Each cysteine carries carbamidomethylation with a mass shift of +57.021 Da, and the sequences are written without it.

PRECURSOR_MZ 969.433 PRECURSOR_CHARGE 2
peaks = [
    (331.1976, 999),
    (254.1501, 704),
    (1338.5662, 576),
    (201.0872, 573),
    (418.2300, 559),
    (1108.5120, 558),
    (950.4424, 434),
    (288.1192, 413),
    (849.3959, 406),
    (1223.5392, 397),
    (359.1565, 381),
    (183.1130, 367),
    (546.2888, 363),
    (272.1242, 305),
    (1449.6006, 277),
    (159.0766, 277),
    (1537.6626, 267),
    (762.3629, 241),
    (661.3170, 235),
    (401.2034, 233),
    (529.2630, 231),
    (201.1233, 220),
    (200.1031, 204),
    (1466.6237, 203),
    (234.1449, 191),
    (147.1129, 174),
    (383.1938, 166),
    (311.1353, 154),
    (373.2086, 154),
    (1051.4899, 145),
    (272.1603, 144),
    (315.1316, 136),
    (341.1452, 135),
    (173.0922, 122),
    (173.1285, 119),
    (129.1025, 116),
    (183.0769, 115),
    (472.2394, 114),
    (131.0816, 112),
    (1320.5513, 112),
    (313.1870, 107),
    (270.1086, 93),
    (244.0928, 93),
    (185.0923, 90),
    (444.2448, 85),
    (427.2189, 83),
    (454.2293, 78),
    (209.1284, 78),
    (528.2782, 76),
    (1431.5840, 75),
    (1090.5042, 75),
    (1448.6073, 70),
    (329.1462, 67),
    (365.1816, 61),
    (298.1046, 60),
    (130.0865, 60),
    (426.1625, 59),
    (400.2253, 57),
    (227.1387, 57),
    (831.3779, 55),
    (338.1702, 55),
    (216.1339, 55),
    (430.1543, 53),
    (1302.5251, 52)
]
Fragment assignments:
147.1129 y1 +K
234.1449 y2 +S
331.1976 y3 +P
418.2300 y4 +S
546.2888 y5 +Q
661.3170 y6 +D
762.3629 y7 +T
849.3959 y8 +S
950.4424 y9 +T
1051.4899 y10 +T
1108.5120 y11 +G
1223.5392 y12 +D
1338.5662 y13 +D
1466.6237 y14 +Q
1537.6626 y15 +A
201.1233 b2 +LS
272.1603 b3 +A
401.2034 b4 +E
472.2394 b5 +A
129.1025 y1-H2O
130.0865 y1-NH3
216.1339 y2-H2O
313.1870 y3-H2O
528.2782 y5-H2O
529.2630 y5-NH3
831.3779 y8-H2O
1090.5042 y11-H2O
1320.5513 y13-H2O
1448.6073 y14-H2O
1449.6006 y14-NH3
183.1130 b2-H2O
254.1501 b3-H2O
383.1938 b4-H2O
454.2293 b5-H2O
173.1285 a2
373.2086 a4
444.2448 a5
131.0816 int(SA-CO)
159.0766 int(SA)
173.0922 int(AE-CO)
183.0769 int(AE-H2O)
185.0923 int(SP)
200.1031 int(AQ)
201.0872 int(AE)
244.0928 int(QD)
270.1086 int(SAE-H2O)
272.1242 int(AEA)
288.1192 int(SAE)
311.1353 int(EAQ-H2O)
315.1316 int(AQD)
329.1462 int(EAQ)
359.1565 int(SAEA)
430.1543 int(AQDD)
Putative IDs:
1. LSAEAQDDGTTSTDQSPSK (99%)
PTMs: none | Chemical formula: C76H124N22O37 | Explained intensity: 94% | Cleavages seen: 17 of 18 | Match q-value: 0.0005 | Species: Spodoptera frugiperda | Observed mass: 1936.851 Da

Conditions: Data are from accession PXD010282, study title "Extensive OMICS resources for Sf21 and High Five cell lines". The study's record names Spodoptera frugiperda and Trichoplusia ni. Recorded for this sample: strain: Sf21; material: cells; extract: tryptic peptides, high pH reversed-phase prefractionated; method: MaxQuant Andromeda peak list, HCD FTMS. Enzyme used for proteolysis: trypsin. Fragment peaks have been charge-reduced to 1+ wherever their charge could be determined.